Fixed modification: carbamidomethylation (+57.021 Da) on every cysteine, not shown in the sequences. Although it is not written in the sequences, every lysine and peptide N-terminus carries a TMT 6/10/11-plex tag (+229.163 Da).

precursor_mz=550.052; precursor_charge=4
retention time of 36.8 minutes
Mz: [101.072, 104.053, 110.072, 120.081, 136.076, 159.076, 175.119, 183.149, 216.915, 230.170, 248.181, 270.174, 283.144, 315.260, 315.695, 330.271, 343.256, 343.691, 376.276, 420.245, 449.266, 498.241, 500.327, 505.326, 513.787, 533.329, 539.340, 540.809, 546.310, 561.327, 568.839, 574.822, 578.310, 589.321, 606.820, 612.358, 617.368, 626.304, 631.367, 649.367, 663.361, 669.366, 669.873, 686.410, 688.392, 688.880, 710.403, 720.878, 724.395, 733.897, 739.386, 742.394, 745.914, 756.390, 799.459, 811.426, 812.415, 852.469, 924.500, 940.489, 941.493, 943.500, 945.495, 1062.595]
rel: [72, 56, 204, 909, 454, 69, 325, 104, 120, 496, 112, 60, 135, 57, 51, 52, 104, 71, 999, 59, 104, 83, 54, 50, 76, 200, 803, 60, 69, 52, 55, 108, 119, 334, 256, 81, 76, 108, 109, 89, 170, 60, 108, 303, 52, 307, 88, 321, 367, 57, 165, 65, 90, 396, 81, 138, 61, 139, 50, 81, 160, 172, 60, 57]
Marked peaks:
104.053 Imm-M
120.081 Imm-F
136.076 Imm-Y
230.170 tag ion
270.174 y2²⁺
376.276 y1
449.266 b3²⁺
513.787 b4²⁺
539.340 y2
578.310 b5²⁺
606.820 b6²⁺
663.361 b7²⁺
686.410 y3
720.878 b8²⁺
756.390 b9²⁺
Candidates:
1. M[Oxidation]YKEEGLN[Deamidated]AFYK (98%)
Modified residues: oxidation on M1 and deamidation on N8
Molecular formula: C93[13C]12H160N17[15N]3O28S
Share of listed intensity explained: 50%
Bond coverage: 9 of 11
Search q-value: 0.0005
Taxon: Rattus norvegicus
Measured neutral mass: 2196.179 Da
Order not shown by the fragments: M1-K3

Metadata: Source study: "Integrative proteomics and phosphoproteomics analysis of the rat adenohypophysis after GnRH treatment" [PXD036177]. The sample was obtained from Rattus norvegicus. Experimental condition: material: adenohypophysis; multiplexed conditions: negative control and GnRH (gonadorelin) treated. Protease: trypsin. The fragmentation method was HCD, and the measurements were made on Q Exactive HF.